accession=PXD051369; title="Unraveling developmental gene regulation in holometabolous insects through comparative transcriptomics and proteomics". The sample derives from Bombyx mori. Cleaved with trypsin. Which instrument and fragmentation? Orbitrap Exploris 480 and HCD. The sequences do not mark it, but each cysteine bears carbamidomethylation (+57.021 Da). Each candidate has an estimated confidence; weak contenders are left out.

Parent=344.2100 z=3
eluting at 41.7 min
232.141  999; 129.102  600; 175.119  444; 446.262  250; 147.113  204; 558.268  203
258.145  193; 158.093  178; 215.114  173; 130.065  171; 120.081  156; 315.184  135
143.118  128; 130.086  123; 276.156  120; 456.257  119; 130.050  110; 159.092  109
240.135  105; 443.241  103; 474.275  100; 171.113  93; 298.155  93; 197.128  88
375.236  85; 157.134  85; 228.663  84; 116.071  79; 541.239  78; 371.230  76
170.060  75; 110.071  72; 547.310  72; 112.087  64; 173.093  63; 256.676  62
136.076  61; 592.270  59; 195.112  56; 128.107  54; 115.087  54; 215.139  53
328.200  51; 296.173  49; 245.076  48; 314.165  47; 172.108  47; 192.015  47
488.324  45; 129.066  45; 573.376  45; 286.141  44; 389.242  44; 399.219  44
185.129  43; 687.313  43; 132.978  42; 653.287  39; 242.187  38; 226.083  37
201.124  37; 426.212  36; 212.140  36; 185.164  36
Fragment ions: 129.102 = y(1)-H2O+, 130.086 = y(1)-NH3+, 147.113 = y(1)+, 242.187 = b(2)+, 258.145 = y(2)-H2O+, 276.156 = y(2)+, 371.230 = b(3)+, 389.242 = y(3)+, 446.262 = y(4)+, 547.310 = y(5)+
Best match: IKEITGLEK
Confidence: 99%
Also possible: none close
Modified residues: none
Elemental formula: C46H83N11O15
Precursor error: +1.1 ppm
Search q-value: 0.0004
Observed mass: 1029.608 Da
Order taken from the database: I1-K2